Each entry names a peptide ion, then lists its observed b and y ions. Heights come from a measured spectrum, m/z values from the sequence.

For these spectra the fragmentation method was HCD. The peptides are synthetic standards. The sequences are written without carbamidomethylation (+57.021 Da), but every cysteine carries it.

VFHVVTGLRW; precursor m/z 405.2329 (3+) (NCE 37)
205.097  200 y1 | 361.198  1100 y2 | 384.203  9999 b3 | 474.282  900 y3 | 483.271  1400 b4 |
484.277  800 y8++ | 531.304  4799 y4 | 582.340  200 b5 | 632.352  4399 y5 | 731.420  3000 y6 |
830.488  3401 y7

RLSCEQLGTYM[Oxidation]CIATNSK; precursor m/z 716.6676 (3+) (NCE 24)
147.113  2973 y1 | 234.145  2973 y2 | 270.192  810 b2 | 323.652  1892 b5++ | 348.188  3513 y3 |
387.682  2702 b6++ | 397.197  1081 y7++ | 444.224  1081 b7++ | 449.235  5673 y4 | 470.715  2433 y8++ |
472.735  810 b8++ | 517.255  1351 b4 | 520.273  7568 y5 | 523.258  2702 b9++ | 552.247  4055 y9++ |
602.770  1621 y10++ | 631.281  2702 y11++ | 633.357  4323 y6 | 646.298  2973 b5 | 678.308  2973 b11++ |
687.823  810 y12++ | 774.356  9999 b6 | 793.387  8647 y7 | 814.865  1081 b13++ | 887.440  6757 b7 |
940.423  6757 y8 | 944.462  3242 b8 | 1045.510  3242 b9 | 1103.486  2702 y9 | 1204.534  1351 y10 |
1208.573  1621 b10 | 1261.555  2702 y11

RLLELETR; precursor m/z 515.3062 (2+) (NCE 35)
175.119  2700 y1 | 270.192  300 b2 | 276.167  9999 y2 | 383.277  300 b3 | 405.209  200 y3 |
428.250  100 b7++ | 512.319  2800 b4 | 518.293  1400 y4 | 625.403  1600 b5 | 647.336  900 y5 |
754.446  7499 b6 | 760.420  2400 y6 | 855.493  1000 b7 | 873.504  2500 y7

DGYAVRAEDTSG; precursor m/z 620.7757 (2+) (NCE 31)
163.071  9999 y2 | 173.056  1200 b2 | 264.119  1400 y3 | 336.119  6699 b3 | 379.146  400 y4 |
407.156  3501 b4 | 489.220  500 b9++ | 506.225  500 b5 | 539.744  1300 b10++ | 662.326  1700 b6 |
733.363  900 b7 | 735.327  4399 y7 | 834.395  5600 y8 | 862.405  4099 b8 | 905.432  8500 y9 |
977.432  7997 b9 | 1068.496  500 y10 | 1078.480  6298 b10

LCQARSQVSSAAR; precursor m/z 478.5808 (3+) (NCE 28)
175.119  100 y1 | 246.132  600 y5++ | 274.122  1200 b2 | 317.193  100 y3 | 404.225  400 y4 |
422.708  400 b7++ | 472.243  300 b8++ | 481.262  400 y9++ | 491.257  1500 y5 | 516.781  1999 y10++ |
580.810  9999 y11++ | 590.326  500 y6 | 660.826  6098 y12++ | 844.409  300 b7

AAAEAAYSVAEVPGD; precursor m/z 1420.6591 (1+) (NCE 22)
288.119  200 y3 | 414.198  100 b5 | 485.235  600 b6 | 648.299  1600 b7 | 735.331  800 b8 |
773.368  300 y8 | 834.399  2199 b9 | 905.436  1999 b10 | 1034.479  7299 b11 | 1133.547  9999 b12 |
1230.600  200 b13

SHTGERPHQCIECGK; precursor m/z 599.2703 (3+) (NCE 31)
147.113  408 y1 | 204.134  612 y2 | 225.098  6225 b2 | 326.146  714 b3 | 364.165  1327 y3 |
493.208  408 y4 | 564.750  204 y9++ | 595.760  408 b10++ | 606.292  306 y5 | 642.800  204 y10++ |
652.302  306 b11++ | 668.311  204 b6 | 707.322  204 y11++ | 716.823  714 b12++ | 735.832  3571 y12++ |
766.322  408 y6 | 786.356  9999 y13++ | 825.349  408 b14++ | 854.886  204 y14++ | 894.381  204 y7 |
902.423  204 b8 | 1128.492  204 y9

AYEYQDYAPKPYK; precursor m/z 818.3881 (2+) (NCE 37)
147.113  1400 y1 | 235.108  7797 b2 | 310.176  1899 y2 | 364.150  2600 b3 | 407.229  9999 y3 |
535.324  1200 y4 | 632.377  5497 y5 | 703.414  1600 y6 | 770.299  200 b6 | 866.477  1999 y7 |
981.504  1899 y8 | 1109.563  1000 y9 | 1272.626  1500 y10 | 1401.668  500 y11